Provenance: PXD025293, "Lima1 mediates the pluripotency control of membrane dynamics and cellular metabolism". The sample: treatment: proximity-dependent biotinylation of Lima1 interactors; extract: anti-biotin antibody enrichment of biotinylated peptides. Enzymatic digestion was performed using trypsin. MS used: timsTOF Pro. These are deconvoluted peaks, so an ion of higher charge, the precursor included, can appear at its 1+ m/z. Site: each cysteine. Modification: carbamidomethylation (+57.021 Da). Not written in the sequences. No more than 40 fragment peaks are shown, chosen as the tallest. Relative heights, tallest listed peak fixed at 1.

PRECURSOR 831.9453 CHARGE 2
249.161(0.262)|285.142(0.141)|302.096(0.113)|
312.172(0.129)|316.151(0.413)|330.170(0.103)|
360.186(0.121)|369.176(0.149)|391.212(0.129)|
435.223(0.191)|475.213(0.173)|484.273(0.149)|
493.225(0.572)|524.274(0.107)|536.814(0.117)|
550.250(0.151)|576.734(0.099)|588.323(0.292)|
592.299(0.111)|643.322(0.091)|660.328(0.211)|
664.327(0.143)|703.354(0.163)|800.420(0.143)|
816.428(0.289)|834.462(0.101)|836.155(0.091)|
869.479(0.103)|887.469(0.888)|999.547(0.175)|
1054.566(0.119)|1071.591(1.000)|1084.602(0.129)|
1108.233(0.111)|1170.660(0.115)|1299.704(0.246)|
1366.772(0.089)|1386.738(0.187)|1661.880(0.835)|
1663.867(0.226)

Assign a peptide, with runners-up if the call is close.
YISEVALALDYLHR (firm, 99%)

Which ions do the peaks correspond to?
312.172 [y2] | 588.323 [y4] | 703.354 [y5] | 816.428 [y6] | 887.469 [y7] | 1071.591 [y9] | 1170.660 [y10] | 1299.704 [y11] | 1386.738 [y12] | 493.225 [b4] | 592.299 [b5] | 869.479 [y7-H2O] | 1054.566 [y9-NH3] | 475.213 [b4-H2O] | 249.161 [a2] | 316.151 [int SEV]

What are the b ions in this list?
b4 and b5.